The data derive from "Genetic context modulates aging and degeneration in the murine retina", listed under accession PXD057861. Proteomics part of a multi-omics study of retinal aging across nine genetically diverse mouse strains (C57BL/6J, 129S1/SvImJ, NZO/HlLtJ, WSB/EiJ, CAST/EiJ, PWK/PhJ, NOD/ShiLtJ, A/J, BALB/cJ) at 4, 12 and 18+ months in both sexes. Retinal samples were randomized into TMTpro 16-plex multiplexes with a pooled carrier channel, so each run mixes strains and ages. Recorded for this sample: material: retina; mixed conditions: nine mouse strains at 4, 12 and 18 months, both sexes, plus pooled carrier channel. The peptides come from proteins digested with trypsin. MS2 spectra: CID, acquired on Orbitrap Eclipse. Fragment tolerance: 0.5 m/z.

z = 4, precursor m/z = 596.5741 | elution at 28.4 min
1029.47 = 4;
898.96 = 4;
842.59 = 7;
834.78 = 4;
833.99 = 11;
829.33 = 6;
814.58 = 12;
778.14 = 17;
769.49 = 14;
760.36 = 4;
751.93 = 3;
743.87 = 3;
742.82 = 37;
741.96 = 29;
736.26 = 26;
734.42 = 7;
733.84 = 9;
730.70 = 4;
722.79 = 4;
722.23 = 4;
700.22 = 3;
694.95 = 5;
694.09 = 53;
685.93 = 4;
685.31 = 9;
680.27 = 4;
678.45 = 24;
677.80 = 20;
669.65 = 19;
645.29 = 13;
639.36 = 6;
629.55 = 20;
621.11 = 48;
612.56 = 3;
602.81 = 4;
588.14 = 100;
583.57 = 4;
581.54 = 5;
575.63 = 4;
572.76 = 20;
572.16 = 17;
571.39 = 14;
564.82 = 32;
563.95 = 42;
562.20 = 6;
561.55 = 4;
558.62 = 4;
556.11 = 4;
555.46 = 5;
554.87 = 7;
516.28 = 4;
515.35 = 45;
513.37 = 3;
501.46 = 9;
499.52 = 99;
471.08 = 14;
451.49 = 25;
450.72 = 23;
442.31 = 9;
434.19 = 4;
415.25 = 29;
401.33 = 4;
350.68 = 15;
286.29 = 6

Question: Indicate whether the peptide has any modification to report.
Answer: Yes, list a TMTpro tag on the N-terminus, a TMTpro tag on K12 and a TMTpro tag on K13.

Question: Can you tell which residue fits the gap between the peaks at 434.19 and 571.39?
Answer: The interval measures 137.20 and matches histidine (H), residue mass 137.06.

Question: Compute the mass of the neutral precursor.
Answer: Using (m/z − 1.00728) × 4, the mass is 2382.267 Da.

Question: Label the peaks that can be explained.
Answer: 286.29 (b2++), 350.68 (b3++), 415.25 (b4++), 434.19 (b1), 442.31 (y2++), 450.72 (b5++), 451.49 (y1), 471.08 (y3++), 499.52 (y4++), 515.35 (b6++), 563.95 (y5++ or b7-NH3++), 571.39 (b2), 572.76 (b7++), 621.11 (y6++), 629.55 (b8++), 645.29 (b12+++ or y12-NH3+++), 677.80 (y7++), 694.09 (b9++), 700.22 (b3), 741.96 (b11-H2O++), 742.82 (y8++), 778.14 (y9++), 829.33 (b4), 842.59 (y10++), 1029.47 (b6)

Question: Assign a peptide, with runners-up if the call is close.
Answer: [TMTpro]-EHEEAENNEGGK[TMTpro]K[TMTpro]
P(correct): 0.99
Alternatives: n/a

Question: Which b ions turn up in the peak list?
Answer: b1, b2, b3, b4, b5, b6, b7, b8 and b9.

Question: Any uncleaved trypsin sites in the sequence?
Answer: Cleavage was missed after K12, for a total of 1.